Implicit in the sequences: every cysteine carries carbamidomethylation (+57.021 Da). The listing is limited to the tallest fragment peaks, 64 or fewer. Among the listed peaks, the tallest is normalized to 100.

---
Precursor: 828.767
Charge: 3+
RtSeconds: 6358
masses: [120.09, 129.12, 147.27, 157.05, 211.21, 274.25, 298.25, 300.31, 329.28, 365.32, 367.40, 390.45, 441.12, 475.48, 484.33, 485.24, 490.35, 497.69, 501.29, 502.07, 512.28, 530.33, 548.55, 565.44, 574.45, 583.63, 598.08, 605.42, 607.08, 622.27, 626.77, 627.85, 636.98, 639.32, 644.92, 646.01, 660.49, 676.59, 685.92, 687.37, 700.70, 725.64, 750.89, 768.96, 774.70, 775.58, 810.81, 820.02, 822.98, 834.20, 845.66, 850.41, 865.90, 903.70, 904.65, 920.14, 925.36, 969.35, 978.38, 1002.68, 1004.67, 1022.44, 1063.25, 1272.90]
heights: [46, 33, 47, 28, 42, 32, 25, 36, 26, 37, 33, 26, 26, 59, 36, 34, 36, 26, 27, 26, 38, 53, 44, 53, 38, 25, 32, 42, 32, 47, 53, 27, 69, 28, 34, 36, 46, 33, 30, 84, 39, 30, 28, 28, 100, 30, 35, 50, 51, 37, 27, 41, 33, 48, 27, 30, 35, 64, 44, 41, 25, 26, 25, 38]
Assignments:
y1	147.27
b4	390.45
y5	475.48
b6	548.55
y6	574.45
b14++	636.98
y7	687.37
y8	774.70
y8 isotope	775.58
p-H2O+++	822.98
b9	845.66
y9	903.70
y9 isotope	904.65
y20++	969.35
y10	1002.68
y21++	1004.67
b14	1272.90
Best hit: SSNTSAPSLN[Deamidated]ALAGPLVESLVADAAK (prob. 80%)

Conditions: The sample is from Methylorubrum extorquens PA1. Conditions of this sample: strain: PA1; material: bacterial cells. Cleaved with trypsin. Instrument: Orbitrap Fusion, HCD. Expect fragment mass errors of up to 0.5 m/z.